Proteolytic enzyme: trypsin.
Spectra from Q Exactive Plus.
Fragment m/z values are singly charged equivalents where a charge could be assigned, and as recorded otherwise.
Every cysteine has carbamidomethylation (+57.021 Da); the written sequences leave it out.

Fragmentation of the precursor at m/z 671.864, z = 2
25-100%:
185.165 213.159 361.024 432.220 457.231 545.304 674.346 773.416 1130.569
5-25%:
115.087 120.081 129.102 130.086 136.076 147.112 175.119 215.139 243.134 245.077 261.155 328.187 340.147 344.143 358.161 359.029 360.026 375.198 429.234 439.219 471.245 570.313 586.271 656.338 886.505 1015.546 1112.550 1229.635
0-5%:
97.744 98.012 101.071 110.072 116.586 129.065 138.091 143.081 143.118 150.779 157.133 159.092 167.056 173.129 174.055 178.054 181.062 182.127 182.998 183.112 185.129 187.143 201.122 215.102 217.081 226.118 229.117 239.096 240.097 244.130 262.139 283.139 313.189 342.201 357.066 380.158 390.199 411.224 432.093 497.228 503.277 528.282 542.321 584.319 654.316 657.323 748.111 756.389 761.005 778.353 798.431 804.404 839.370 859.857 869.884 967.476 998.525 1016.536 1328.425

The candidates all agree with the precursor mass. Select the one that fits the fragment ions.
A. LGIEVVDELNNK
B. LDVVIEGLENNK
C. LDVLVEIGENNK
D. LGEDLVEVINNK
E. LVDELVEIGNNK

E

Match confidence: firm
Assignments:
- y1-18, 129.102
- y1-17, 130.086
- y1, 147.112
- a2, 185.165
- internal-VE-28, 201.122
- b2, 213.159
- internal-VD, 215.102
- internal-EL-28, 215.139
- internal-DE-28, 217.081
- internal-VE, 229.117
- internal-EL, 243.134
- y2-17, 244.130
- internal-DE, 245.077
- y2, 261.155
- b3, 328.187
- internal-ELV, 342.201
- internal-VDE, 344.143
- internal-DEL, 358.161
- y3, 375.198
- a4, 429.234
- y4, 432.220
- b4-18, 439.219
- b4, 457.231
- internal-ELVE, 471.245
- y5-17, 528.282
- a5, 542.321
- y5, 545.304
- b5, 570.313
- y6-18, 656.338
- y6-17, 657.323
- y6, 674.346
- y7-17, 756.389
- y7, 773.416
- b7, 798.431
- y8, 886.505
- y9-17, 998.525
- y9, 1015.546
- y10-18, 1112.550
- y10, 1130.569
- y11, 1229.635